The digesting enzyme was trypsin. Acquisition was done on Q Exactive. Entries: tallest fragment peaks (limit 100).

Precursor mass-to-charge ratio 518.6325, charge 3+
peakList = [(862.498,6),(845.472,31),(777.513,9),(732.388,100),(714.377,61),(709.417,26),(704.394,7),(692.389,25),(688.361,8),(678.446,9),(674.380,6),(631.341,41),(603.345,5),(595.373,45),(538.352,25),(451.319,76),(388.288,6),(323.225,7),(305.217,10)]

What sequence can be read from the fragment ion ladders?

In neutral form, the 3+ precursor at m/z 518.6325 has a mass of 1552.876 Da.

Stepping through the y ions from the C-terminus, beginning from water plus a proton (19.018):
y1 451.319: +432.301 = K(+304.21)
y2 538.352: +87.033 = S
y3 595.373: +57.021 = G
y4 709.417: +114.044 = N
The whole peptide (MH+) lies 844.47 above the last y ion, matching an open gap

b series from the N-terminal end, starting value H+ (1.007):
b2 631.341: +630.334 = a mass that would fit Y + Y, after taking off the terminal +304.21
b3 732.388: +101.047 = T
b4 845.472: +113.084 = L/I

These steps get as far as (630.334 Da)TLNGSK(tmtpro), leaving the gaps open. I and L are not distinguished.

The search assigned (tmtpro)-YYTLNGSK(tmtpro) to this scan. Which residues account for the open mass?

- (tmtpro)-YY: calculated 630.334, observed 630.334
Peptide mass: 1552.875 Da (calculated).

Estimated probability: 99%
Annotation: 451.319 (y_1), 538.352 (y_2), 595.373 (y_3), 709.417 (y_4), 631.341 (b_2), 732.388 (b_3), 845.472 (b_4), 692.389 (y_4-NH3), 714.377 (b_3-H2O), 603.345 (a_2), 704.394 (a_3), 305.217 (intact tag)